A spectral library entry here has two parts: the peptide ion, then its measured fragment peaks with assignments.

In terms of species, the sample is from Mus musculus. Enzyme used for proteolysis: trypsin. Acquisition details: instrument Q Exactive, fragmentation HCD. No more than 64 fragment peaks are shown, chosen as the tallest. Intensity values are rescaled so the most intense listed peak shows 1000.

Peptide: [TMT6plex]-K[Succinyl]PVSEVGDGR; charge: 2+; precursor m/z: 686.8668
[100.051 34]; [102.055 49] <immonium E>; [110.072 48]; [112.087 51] <immonium R-NH3>; [115.087 25]
[116.071 38]; [157.108 25] <y1-H2O>; [158.093 119] <y1-NH3>; [158.118 112]; [159.092 213]
[169.134 33]; [172.108 39]; [173.092 31]; [175.119 103] <y1>; [186.076 23]
[186.153 26]; [188.128 52]; [188.160 23]; [198.088 30]; [202.071 52]
[215.114 93] <y2-NH3>; [230.066 144]; [230.170 614] <cleaved tag>; [232.140 1000] <y2>; [257.171 24]
[284.103 43]; [299.088 22]; [312.686 26]; [313.243 42]; [376.276 292]
[387.162 27] <y4-NH3>; [413.203 33] <internal PVSE>; [414.115 23]; [430.285 34] <a1>; [455.317 30]
[458.281 505] <b1>; [462.748 30]; [503.258 105] <y5>; [512.272 21] <internal PVSEV>; [513.335 158]
[554.384 28]; [583.292 26]; [624.367 49]; [627.855 21]; [636.859 259]
[654.401 50] <b3>; [666.377 30]; [684.317 22]; [719.331 26] <y7>; [741.433 31] <b4>
[755.436 23]; [770.459 30]; [859.464 65]; [870.473 74] <b5>; [915.453 167] <y9>
[969.547 26] <b6>; [1041.575 41]; [1099.576 22]; [1115.583 26]; [1117.591 41]
[1141.597 45] <b8>; [1143.582 22]; [1215.602 55]; [1217.610 83]
Estimated confidence: 0.90

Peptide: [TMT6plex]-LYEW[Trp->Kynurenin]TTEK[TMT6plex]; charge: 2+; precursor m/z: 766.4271
[100.097 19]; [110.072 114]; [120.081 18]; [124.087 45]; [136.076 44] <immonium Y>
[173.149 29]; [175.119 44]; [175.156 33]; [176.159 40]; [186.153 52]
[188.159 74]; [229.167 16]; [229.186 17]; [230.170 1000] <cleaved tag>; [234.168 26]
[248.165 28]; [248.180 18]; [261.155 17]; [269.668 84]; [293.113 16] <internal YE>
[305.187 26]; [313.244 21]; [315.259 195] <a1>; [341.197 20]; [343.254 314] <b1>
[362.700 74]; [373.276 21]; [376.275 253] <y1>; [393.233 19]; [397.211 93]
[401.271 73]; [406.216 50]; [442.249 43]; [446.745 29]; [470.759 22]
[478.322 46] <a2>; [487.308 20] <y2-H2O>; [491.268 20]; [505.317 78] <y2>; [506.317 149] <b2>
[530.303 41]; [606.365 94] <y3>; [635.359 107] <b3>; [652.385 105]; [707.413 76] <y4>
[732.411 19]; [744.420 19]; [757.418 25] <parent-H2O^2>; [825.434 80] <b4>; [880.460 59] <y5-NH3>
[897.489 58] <y5>; [908.473 17] <b5-H2O>; [926.479 29] <b5>; [1009.521 23] <b6-H2O>; [1026.535 37] <y6>
[1027.529 43] <b6>; [1156.576 22] <b7>; [1174.583 19]; [1189.592 53] <y7>; [1302.678 23]
[1357.698 26]; [1373.708 26]; [1374.713 66]; [1375.715 86]
Estimated confidence: 0.90